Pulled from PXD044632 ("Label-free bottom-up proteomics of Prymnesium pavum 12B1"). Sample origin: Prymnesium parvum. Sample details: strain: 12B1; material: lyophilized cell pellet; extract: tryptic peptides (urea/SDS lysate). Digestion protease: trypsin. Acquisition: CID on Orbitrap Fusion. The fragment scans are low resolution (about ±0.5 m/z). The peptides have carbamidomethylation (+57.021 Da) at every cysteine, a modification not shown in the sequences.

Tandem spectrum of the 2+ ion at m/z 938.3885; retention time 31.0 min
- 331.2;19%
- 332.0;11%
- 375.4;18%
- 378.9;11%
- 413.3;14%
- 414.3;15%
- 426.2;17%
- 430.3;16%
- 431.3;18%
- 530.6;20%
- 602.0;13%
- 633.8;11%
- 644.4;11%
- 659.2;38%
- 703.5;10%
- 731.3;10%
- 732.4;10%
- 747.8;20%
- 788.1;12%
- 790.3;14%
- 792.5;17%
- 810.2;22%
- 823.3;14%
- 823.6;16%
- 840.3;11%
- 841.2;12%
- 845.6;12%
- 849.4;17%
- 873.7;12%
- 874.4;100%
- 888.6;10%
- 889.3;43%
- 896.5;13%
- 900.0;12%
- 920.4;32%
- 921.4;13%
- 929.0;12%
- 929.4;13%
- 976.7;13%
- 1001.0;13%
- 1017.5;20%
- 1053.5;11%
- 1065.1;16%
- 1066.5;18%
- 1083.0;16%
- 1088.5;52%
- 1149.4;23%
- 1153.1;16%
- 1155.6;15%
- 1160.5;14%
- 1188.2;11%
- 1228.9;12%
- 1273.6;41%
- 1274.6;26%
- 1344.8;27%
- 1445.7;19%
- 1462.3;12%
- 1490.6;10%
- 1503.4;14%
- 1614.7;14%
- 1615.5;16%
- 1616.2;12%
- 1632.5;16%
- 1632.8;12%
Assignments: y4 430.3 | y7 703.5 | y9 888.6 | y10 1017.5 | y11 1088.5 | y13 1273.6 | y14 1344.8 | y15 1445.7 | y17++ 845.6 | b4 431.3 | b17 1632.8 | b12-H2O 1155.6 | b17-H2O 1614.7 | b4-H2O or y4-NH3 413.3 | y16++ or b8 788.1 | prec-H2O++ 929.4
Peptide: ADDETAGQAENATGN[+0.9840]GEPK
Conf.: probable
Modifications: deamidation on N15; Calculated monoisotopic mass: 1874.7766 Da; Bond coverage: 10 of 18; Protein match: CSD domain-containing protein (AB1Y20_000256, A0AB34K7L4); Organism: Prymnesium parvum; Observed mass: 1874.762 Da